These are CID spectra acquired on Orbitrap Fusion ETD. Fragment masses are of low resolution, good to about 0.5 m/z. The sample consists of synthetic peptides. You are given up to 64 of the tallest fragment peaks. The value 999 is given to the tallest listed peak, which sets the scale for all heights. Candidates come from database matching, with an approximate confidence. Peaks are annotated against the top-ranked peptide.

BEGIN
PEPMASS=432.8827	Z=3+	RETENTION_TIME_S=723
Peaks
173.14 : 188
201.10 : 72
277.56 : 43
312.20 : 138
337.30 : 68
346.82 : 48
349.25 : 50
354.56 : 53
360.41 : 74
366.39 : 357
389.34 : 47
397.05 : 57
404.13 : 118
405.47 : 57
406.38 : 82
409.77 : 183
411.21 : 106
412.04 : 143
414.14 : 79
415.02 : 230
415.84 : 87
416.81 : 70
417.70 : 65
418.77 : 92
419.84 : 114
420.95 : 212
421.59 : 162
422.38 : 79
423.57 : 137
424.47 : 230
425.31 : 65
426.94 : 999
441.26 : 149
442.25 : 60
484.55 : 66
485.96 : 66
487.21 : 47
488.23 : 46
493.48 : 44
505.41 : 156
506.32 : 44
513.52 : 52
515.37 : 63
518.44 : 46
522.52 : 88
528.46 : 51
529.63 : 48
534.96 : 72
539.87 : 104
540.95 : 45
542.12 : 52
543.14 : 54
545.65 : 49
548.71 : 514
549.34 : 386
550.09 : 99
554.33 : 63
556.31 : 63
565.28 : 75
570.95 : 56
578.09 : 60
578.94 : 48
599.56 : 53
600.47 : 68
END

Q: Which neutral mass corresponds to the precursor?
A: The m/z less the proton mass (1.00728), all multiplied by 3, is 1295.626 Da.

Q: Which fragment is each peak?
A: [(312.20, "y2 +HR"), (441.26, "y3 +E"), (554.33, "y4 +L"), (505.41, "y9++"), (548.71, "y10++ +S"), (366.39, "y10+++"), (404.13, "y11+++ +L"), (201.10, "b2 +SL"), (419.84, "b9-H2O++"), (173.14, "a2"), (426.94, "prec-H2O+++"), (442.25, "y3 isotope")]

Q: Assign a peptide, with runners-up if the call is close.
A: SLSHGSSSLEHR (confidence 0.99)

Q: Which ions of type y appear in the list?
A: y2, y3, y4, y9, y10 and y11.

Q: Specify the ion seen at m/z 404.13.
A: Peak m/z 404.13 -> y11+++: the last 11 residues (LSHGSSSLEHR), charge 3+.

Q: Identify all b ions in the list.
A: b2.

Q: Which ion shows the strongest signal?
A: The m/z 426.94 peak is prec-H2O+++, meaning the whole peptide after loss of water.